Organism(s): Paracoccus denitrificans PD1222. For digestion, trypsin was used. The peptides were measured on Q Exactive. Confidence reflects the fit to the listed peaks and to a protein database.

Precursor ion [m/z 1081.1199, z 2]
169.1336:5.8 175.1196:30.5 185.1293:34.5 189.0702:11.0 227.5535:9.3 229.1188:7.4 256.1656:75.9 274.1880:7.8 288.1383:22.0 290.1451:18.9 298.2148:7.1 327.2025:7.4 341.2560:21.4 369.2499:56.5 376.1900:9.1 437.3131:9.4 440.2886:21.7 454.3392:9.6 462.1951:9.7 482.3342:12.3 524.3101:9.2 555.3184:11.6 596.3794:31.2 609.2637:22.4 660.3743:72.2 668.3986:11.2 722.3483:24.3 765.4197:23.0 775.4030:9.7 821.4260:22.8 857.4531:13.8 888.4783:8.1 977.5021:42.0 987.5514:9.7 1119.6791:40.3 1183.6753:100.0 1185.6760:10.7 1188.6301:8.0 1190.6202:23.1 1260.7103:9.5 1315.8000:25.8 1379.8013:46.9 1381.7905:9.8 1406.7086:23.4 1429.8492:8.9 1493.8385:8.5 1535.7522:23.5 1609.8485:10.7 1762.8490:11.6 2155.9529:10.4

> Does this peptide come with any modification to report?
Yes, this peptide has oxidation on M18.

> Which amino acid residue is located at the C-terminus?
Lysine (K)

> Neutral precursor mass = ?
2160.225 Da; that is (m/z − 1.00728) times 2.

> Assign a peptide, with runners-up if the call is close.
LAALLADNPVPVVLDPVM[Oxidation]VAK (confident, 99%)

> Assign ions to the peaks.
660.3743 [y6+], 775.4030 [y7+], 888.4783 [y8+], 987.5514 [y9+], 1183.6753 [y11+], 1379.8013 [y13+], 1493.8385 [y14+], 185.1293 [b2+], 256.1656 [b3+], 369.2499 [b4+], 482.3342 [b5+], 668.3986 [b7+], 596.3794 [y6-CH4SO+], 1119.6791 [y11-CH4SO+], 1315.8000 [y13-CH4SO+], 1429.8492 [y14-CH4SO+], 765.4197 [b8-NH3+], 341.2560 [a4+], 454.3392 [a5+], 229.1188 [int(LD)], 298.2148 [int(ALL)], 524.3101 [int(PVVLD)]

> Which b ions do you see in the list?
b2, b3, b4, b5 and b7.

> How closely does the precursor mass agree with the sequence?
Against the calculated m/z of 1081.1187, the error is +1.1 ppm.